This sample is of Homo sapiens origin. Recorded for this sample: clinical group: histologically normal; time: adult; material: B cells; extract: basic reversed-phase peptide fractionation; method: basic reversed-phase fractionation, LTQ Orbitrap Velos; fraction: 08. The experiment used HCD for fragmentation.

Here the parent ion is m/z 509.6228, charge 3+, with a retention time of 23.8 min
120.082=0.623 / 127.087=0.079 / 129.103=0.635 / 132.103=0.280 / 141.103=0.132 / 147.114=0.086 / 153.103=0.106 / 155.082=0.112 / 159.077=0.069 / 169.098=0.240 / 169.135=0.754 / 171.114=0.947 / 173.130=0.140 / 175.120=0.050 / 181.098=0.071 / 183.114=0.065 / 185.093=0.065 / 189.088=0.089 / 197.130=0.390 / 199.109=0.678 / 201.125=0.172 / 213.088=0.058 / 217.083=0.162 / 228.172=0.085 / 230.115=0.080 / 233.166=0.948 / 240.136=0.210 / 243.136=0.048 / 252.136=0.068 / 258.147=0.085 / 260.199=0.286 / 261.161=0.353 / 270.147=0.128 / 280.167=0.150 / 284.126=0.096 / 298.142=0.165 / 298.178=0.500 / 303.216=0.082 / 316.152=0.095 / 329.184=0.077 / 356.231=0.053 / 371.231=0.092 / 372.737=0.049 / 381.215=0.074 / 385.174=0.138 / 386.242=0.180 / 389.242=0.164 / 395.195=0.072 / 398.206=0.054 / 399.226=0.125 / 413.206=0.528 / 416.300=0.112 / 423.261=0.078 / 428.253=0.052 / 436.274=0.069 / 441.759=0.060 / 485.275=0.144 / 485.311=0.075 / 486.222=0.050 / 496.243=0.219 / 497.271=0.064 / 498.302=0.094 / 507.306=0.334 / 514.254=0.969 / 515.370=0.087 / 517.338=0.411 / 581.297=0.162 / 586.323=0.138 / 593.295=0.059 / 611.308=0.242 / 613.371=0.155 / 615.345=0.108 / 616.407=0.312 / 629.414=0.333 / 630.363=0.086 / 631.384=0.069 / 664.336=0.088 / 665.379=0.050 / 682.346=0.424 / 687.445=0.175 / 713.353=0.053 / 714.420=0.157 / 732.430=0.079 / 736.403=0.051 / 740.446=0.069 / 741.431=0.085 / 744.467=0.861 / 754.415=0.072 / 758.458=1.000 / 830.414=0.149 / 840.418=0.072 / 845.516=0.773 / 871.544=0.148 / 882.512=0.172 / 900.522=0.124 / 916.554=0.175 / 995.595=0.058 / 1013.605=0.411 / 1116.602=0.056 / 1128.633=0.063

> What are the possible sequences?
TPVTDPATGAVKEKI (prob. 0.90); PTVTDPATGAVKEKI (prob. 0.10)
These differ by one swap of neighbours.

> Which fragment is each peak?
{"132.10": "y1 +I", "260.20": "y2 +K", "389.24": "y3 +E", "517.34": "y4 +K", "616.41": "y5 +V", "687.45": "y6 +A", "744.47": "y7 +G", "372.74": "y7²⁺", "845.52": "y8 +T", "423.26": "y8²⁺", "916.55": "y9 +A", "1013.61": "y10 +P", "507.31": "y10²⁺", "1128.63": "y11 +D", "615.35": "y12²⁺ +T", "199.11": "b2 +TP", "298.18": "b3 +V", "399.23": "b4 +T", "514.25": "b5 +D", "611.31": "b6 +P", "682.35": "b7 +A", "840.42": "b9 +TG", "371.23": "y3-H2O", "995.60": "y10-H2O", "498.30": "y10-H2O²⁺", "181.10": "b2-H2O", "280.17": "b3-H2O", "381.22": "b4-H2O", "496.24": "b5-H2O", "593.30": "b6-H2O", "664.34": "b7-H2O", "171.11": "a2", "141.10": "internal PA-CO", "159.08": "internal TG", "169.10": "internal PA", "169.14": "internal PV-CO", "173.13": "internal VT-CO", "183.11": "internal VT-H2O", "185.09": "internal DP-CO", "189.09": "internal TD-CO", "197.13": "internal PV", "201.13": "internal VT", "213.09": "internal DP", "217.08": "internal TD", "228.17": "internal VK", "230.12": "internal ATG", "240.14": "internal KE-H2O", "252.14": "internal PAT-H2O", "258.15": "internal KE", "270.15": "internal PAT", "284.13": "internal DPA", "298.14": "internal VTD-H2O", "316.15": "internal VTD", "329.18": "internal TGAV", "356.23": "internal GAVK", "385.17": "internal TDPA", "386.24": "internal KEK", "398.21": "internal PATGA", "413.21": "internal PVTD", "428.25": "internal AVKE", "485.31": "internal VKEK", "581.30": "internal PVTDPA"}

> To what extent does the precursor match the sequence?
The deviation from the calculated m/z of 509.6190 is +7.5 ppm.

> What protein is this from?
Very long-chain specific acyl-CoA dehydrogenase, mitochondrial (ACADVL, P49748), residues 265 to 279.